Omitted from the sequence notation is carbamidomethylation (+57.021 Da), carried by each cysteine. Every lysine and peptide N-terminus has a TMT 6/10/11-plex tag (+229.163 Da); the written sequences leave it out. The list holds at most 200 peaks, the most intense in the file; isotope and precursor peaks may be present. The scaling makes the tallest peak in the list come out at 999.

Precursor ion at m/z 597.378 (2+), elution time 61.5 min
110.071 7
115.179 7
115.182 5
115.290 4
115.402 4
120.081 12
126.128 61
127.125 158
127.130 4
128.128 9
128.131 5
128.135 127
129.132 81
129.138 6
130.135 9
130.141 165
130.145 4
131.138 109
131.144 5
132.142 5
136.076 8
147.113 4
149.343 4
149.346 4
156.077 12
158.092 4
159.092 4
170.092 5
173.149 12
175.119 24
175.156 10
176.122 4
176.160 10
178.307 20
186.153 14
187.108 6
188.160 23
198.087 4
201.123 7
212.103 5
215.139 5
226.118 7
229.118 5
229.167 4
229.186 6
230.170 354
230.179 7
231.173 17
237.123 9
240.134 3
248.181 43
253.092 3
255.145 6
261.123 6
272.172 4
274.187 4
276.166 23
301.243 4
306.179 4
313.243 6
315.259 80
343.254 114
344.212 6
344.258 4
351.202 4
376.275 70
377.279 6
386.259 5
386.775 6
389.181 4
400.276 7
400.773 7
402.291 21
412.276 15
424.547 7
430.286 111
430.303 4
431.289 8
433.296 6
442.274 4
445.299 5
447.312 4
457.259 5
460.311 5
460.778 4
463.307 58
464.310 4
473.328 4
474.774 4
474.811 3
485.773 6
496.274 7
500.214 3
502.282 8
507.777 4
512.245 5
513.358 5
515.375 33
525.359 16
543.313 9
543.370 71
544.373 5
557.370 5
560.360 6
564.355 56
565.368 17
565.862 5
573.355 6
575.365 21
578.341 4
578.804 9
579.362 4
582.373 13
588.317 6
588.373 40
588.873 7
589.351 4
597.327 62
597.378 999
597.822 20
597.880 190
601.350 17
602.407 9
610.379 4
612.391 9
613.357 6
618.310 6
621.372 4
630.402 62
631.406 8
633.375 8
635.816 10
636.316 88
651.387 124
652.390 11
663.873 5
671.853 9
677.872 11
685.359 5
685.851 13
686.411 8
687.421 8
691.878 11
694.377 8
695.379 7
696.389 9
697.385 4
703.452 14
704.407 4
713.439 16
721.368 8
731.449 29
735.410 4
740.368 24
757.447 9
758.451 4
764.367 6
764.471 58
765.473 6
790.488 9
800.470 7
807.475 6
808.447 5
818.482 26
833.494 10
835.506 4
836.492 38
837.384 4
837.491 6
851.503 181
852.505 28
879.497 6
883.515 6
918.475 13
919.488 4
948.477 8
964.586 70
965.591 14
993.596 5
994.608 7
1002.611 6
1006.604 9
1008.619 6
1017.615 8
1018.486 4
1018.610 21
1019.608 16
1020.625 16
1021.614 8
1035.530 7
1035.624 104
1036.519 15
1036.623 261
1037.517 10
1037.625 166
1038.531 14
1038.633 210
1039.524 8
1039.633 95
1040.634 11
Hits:
  LSLSTSK	99%
Modifications: only the fixed ones | Formula: C47[13C]8H98N10[15N]2O16 | Explained intensity: 63% | Cleavages seen: 6 of 6 | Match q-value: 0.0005 | Observed mass: 1192.741 Da | Order not fixed by the main ion series: none
Matched peaks: 126.128 -> reporter | 127.125 -> reporter | 127.130 -> reporter | 128.128 -> reporter | 128.131 -> reporter | 128.135 -> reporter | 129.132 -> reporter | 129.138 -> reporter | 130.135 -> reporter | 130.141 -> reporter | 130.145 -> reporter | 131.138 -> reporter | 131.144 -> reporter | 132.142 -> reporter isotope | 230.170 -> whole tag | 231.173 -> whole tag isotope | 315.259 -> a1 | 343.254 -> b1 | 344.258 -> b1 isotope | 376.275 -> y1 | 377.279 -> y1 isotope | 402.291 -> a2 | 412.276 -> b2-H2O | 430.286 -> b2 | 431.289 -> b2 isotope | 445.299 -> y2-H2O | 463.307 -> y2 | 464.310 -> y2 isotope | 515.375 -> a3 | 525.359 -> b3-H2O | 543.370 -> b3 | 544.373 -> b3 isotope | 564.355 -> y3 | 588.373 -> precursor-H2O^2 | 588.873 -> precursor-H2O^2 isotope | 597.378 -> precursor^2 | 597.880 -> precursor^2 isotope | 602.407 -> a4 | 612.391 -> b4-H2O | 630.402 -> b4 | 631.406 -> b4 isotope | 633.375 -> y4-H2O | 651.387 -> y4 | 652.390 -> y4 isotope | 703.452 -> a5 | 713.439 -> b5-H2O | 731.449 -> b5 | 764.471 -> y5 | 765.473 -> y5 isotope | 790.488 -> a6 | 800.470 -> b6-H2O | 818.482 -> b6 | 833.494 -> y6-H2O | 851.503 -> y6 | 852.505 -> y6 isotope

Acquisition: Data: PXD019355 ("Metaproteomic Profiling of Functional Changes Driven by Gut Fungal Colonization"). Source organism: Mus musculus. Jejunal tissue lysed by bead-beating, trypsin digested, TMT 6-plex labelled, C18 nanoLC 120 min gradient, Orbitrap Fusion Lumos with MS2 and MS3 (SPS) acquisition. Conditions of this sample: material: jejunal tissue. Digest: trypsin. Fragment spectra were generated by HCD and measured on Orbitrap Fusion Lumos.